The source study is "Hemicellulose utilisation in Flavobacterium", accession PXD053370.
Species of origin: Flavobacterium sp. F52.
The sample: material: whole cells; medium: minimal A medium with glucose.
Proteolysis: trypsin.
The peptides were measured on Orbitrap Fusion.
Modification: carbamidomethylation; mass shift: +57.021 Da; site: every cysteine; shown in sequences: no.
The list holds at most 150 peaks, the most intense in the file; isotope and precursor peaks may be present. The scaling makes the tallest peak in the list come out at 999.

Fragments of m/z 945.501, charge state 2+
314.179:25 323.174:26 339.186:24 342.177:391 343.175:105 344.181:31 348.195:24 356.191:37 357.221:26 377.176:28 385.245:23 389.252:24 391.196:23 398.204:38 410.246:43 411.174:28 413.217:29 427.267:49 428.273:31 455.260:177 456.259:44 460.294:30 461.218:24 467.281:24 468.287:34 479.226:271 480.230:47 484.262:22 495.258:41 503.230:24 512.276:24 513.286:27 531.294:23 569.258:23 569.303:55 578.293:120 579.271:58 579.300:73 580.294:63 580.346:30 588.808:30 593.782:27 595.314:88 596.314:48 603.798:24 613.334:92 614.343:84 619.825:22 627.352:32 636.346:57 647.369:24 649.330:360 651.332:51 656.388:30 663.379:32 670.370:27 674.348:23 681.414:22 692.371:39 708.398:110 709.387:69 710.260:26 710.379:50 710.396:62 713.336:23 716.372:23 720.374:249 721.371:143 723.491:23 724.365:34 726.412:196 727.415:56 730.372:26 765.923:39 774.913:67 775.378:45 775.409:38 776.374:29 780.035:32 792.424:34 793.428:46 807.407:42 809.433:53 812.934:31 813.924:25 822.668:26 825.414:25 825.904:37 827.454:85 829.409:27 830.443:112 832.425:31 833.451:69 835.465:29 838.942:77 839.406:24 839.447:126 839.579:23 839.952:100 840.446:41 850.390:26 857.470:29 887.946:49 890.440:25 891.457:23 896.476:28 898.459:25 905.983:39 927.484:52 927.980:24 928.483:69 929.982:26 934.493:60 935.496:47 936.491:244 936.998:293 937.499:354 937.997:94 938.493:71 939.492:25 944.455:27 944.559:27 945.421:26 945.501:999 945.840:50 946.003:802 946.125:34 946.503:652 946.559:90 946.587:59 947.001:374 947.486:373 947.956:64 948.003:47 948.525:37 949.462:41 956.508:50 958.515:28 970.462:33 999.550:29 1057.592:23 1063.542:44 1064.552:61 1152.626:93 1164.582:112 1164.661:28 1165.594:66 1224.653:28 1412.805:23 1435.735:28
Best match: VNQIGTLTETIAAVNM(+15.99)AK
ID confidence: secure, 99%
Competing matches: none close
Intensity explained: 68%
Measured neutral mass: 1888.987 Da
Residues whose order the peaks leave open: V1-N2, N15-K18
Peak labels:
- y4, 479.226
- y5 +V, 578.293
- y6 +A, 649.330
- y7 +A, 720.374
- y8 +I, 833.451
- y9 +T, 934.493
- y10 +E, 1063.542
- y11 +T, 1164.582
- y14 +GTL, 1435.735
- y15(2+) +I, 774.913
- y16(2+) +Q, 838.942
- b3 +VNQ, 342.177
- b4 +I, 455.260
- b5 +G, 512.276
- b6 +T, 613.334
- b7 +L, 726.412
- b8 +T, 827.454
- b9 +E, 956.508
- y4-H2O, 461.218
- y15-H2O(2+), 765.923
- y16-NH3(2+), 830.443
- b5-NH3, 495.258
- b6-H2O, 595.314
- b7-H2O, 708.398
- b7-NH3, 709.387
- b8-H2O, 809.433
- b11-H2O, 1152.626
- b12-NH3, 1224.653
- a3, 314.179
- a4, 427.267
- p-H2O(2+), 936.491
- p(2+), 945.501
- internal LTE, 344.181
- internal NQI, 356.191
- internal IGTL, 385.245
- y4 13C, 480.230
- y5 13C, 579.300
- b6-H2O 13C, 596.314
- b7-NH3 13C, 710.396
- y7 13C, 721.371
- b7 13C, 727.415
- y15(2+) 13C, 775.409
- y16(2+) 13C, 839.447
- y16(2+) 13C2, 839.952
- y9 13C, 935.496
- p-H2O(2+) 13C, 936.998
- p-H2O(2+) 13C2, 937.499
- p-H2O(2+) 13C3, 937.997
- p(2+) 13C, 946.003
- p(2+) 13C2, 946.503
- p(2+) 13C3, 947.001
- y11 13C, 1165.594